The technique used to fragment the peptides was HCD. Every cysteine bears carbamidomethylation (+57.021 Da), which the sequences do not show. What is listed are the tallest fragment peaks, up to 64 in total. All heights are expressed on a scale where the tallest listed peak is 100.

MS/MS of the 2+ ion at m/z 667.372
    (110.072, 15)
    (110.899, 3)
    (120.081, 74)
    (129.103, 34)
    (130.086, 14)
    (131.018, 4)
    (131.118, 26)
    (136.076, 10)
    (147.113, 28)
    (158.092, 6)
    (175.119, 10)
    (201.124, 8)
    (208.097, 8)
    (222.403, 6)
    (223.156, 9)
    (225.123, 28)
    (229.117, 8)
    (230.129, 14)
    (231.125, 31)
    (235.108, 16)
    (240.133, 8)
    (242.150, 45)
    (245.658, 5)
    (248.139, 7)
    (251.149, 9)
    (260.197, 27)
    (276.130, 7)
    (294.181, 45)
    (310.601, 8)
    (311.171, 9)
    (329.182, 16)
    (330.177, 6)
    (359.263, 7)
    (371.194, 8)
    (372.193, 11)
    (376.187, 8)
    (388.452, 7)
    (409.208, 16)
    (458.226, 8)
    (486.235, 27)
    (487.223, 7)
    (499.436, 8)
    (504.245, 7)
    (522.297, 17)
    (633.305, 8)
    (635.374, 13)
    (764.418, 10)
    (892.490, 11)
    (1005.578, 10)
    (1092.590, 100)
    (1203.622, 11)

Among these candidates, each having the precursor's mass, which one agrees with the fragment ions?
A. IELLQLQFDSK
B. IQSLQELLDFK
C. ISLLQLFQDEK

B, i.e. IQSLQELLDFK.

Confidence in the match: near certain, 99%
Peak assignments:
- 120.081: immonium F
- 129.103: y1-18
- 130.086: y1-17
- 147.113: y1
- 201.124: internal SL
- 225.123: b2-17
- 229.117: internal LD
- 242.150: b2
- 294.181: y2
- 311.171: b3-18
- 329.182: b3
- 371.194: internal LQE
- 376.187: internal LDF
- 409.208: y3
- 458.226: internal SLQE
- 522.297: y4
- 635.374: y5
- 764.418: y6
- 1092.590: y9
- 1203.622: y10-17